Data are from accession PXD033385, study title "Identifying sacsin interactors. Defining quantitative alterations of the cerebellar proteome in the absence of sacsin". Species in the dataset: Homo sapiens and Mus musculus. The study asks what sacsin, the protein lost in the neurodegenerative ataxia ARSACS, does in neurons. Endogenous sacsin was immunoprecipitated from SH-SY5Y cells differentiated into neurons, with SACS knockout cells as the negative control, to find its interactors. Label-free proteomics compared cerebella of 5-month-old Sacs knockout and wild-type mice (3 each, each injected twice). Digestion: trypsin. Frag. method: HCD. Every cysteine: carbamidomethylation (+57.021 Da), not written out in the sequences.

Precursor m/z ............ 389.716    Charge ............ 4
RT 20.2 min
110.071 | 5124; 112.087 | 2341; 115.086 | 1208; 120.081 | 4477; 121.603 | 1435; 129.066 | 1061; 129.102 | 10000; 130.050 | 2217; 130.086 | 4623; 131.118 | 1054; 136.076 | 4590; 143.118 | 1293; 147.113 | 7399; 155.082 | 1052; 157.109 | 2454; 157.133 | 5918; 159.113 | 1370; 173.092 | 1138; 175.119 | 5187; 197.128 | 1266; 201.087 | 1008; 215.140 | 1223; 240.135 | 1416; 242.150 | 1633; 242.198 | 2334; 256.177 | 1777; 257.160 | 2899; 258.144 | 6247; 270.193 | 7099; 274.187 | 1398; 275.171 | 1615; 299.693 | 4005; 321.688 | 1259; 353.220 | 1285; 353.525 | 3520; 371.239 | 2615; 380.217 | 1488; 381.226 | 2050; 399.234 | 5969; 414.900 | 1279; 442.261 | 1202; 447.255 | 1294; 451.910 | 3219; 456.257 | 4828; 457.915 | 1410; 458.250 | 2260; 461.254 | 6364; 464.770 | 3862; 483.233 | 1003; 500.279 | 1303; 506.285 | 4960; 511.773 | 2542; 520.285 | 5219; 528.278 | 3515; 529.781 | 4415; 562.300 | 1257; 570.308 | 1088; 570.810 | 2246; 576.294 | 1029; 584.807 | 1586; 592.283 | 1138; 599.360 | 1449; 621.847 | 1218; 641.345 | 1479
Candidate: RLEELRNQELQK
P(correct): 90%
Lower-ranked matches: nothing close
Molecular formula: C65H114N22O22
Matched intensity: 50%
Backbone bonds with an ion: 9 of 11
Observed mass: 1554.835 Da
Labelled peaks: 112.087 -> R-NH3 immonium | 129.102 -> y1-H2O | 130.086 -> y1-NH3 | 147.113 -> y1 | 242.150 -> internal LQ | 242.198 -> a2 | 257.160 -> y2-H2O | 258.144 -> y2-NH3 | 270.193 -> b2 | 275.171 -> y2 | 371.239 -> a3 | 381.226 -> b3-H2O | 399.234 -> b3 | 447.255 -> b7-H2O++ | 456.257 -> b7++ | 458.250 -> y7++ | 500.279 -> a4 | 506.285 -> y8-NH3++ | 511.773 -> b8-NH3++ | 520.285 -> b8++ | 528.278 -> b4 | 570.308 -> y9-H2O++ | 576.294 -> b9-NH3++ | 584.807 -> b9++ | 641.345 -> b10++